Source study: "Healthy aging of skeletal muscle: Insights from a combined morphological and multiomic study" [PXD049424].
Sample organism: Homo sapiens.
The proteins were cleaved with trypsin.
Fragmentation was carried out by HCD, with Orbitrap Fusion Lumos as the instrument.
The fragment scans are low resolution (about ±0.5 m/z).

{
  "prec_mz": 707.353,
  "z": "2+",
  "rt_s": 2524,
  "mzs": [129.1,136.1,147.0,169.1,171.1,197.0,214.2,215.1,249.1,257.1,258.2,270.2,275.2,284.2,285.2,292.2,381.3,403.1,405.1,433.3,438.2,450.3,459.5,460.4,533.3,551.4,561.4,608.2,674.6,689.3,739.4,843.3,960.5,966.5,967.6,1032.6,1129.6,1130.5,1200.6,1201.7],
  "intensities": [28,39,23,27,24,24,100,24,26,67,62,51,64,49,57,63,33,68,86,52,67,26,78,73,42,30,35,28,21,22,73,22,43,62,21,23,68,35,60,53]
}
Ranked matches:
1) VNAYNLSDNLYK: strong
Elemental formula: C63H96N16O21 | Matched intensity: 42% | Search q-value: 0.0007 | Neutral mass: 1412.691 Da
Peak identities: y1-H2O 129.1; imm Y 136.1; y1 147.0; b2-NH3 197.0; b2 214.2; a3 257.1; b3 285.2; y2-H2O 292.2; y6 739.4; y8 966.5; y8 M+1 967.6; y9 1129.6; y9 M+1 1130.5; y10 1200.6; y10 M+1 1201.7